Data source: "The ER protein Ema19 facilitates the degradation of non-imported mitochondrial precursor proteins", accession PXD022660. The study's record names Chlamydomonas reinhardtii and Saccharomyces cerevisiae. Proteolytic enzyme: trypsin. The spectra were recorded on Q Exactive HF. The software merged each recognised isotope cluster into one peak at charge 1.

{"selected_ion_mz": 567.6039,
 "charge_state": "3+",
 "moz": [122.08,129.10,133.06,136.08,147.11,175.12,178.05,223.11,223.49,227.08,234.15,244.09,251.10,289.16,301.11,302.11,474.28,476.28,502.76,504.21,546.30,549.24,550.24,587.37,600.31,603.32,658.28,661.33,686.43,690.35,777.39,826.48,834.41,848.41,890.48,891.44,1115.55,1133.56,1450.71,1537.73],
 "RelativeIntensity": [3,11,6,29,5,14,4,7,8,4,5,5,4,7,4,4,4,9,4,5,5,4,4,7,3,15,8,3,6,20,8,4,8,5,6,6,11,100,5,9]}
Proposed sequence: YSETSEADKDVNKSK, 0.90
PTMs: none
Calculated monoisotopic mass: 1699.7901 Da
Precursor mass error: -0.1 ppm
Share of listed intensity explained: 23%
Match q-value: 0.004
Protein: Pescadillo homolog (NOP7, P53261)
Protein positions: 525-539
Species: Saccharomyces cerevisiae
Order taken from the database: T4-V11, N12-K13
Identified fragments: y1 = 147.11, y2 = 234.15, y4 = 476.28, y12++ = 661.33, y13 = 1450.71, y14 = 1537.73, b2 = 251.10, y1-H2O = 129.10, a2 = 223.11, Y immonium = 136.08